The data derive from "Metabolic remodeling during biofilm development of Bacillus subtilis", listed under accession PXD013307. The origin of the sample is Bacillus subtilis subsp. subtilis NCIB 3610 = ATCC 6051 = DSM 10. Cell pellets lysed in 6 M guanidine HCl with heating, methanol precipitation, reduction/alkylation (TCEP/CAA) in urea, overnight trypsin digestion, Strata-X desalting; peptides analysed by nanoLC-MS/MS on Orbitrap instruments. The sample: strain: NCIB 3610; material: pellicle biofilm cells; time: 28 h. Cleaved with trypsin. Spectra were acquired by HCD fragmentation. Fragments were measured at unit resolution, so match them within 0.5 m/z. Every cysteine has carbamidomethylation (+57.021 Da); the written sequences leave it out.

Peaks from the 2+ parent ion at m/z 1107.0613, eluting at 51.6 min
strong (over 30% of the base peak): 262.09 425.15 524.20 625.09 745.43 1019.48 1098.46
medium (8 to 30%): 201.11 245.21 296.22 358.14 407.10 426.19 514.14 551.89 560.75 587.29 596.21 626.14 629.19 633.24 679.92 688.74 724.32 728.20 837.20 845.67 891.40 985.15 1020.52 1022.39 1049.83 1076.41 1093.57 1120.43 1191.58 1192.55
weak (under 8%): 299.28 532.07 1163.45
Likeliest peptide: DELRDVYQTAGQLVTVYDK
ID confidence: 99%
Modified residues: none | Molecular formula: C97H153N25O34 | Calculated mass: 2212.1012 Da | Precursor error: +3.1 ppm | Matched intensity: 79% | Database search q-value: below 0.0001 | Precursor neutral mass: 2212.108 Da | Order not shown by the fragments: D1-E2, G11-Q12, V14-T15, D18-K19
Peak annotations:
262.09 y2
358.14 b3
407.10 y3-H2O
425.15 y3
426.19 y3 13C
514.14 b4
524.20 y4
560.75 b9 2+
596.21 b10 2+
625.09 y5 or b11 2+
629.19 b5
688.74 b12 2+
724.32 y6
728.20 b6
745.43 b13 2+
891.40 b7
985.15 y17 2+
1019.48 b8
1020.52 b8 13C
1022.39 y9
1076.41 y10-NH3
1093.57 y10
1098.46 p-H2O 2+
1120.43 b9
1163.45 a10
1191.58 b10
1192.55 b10 13C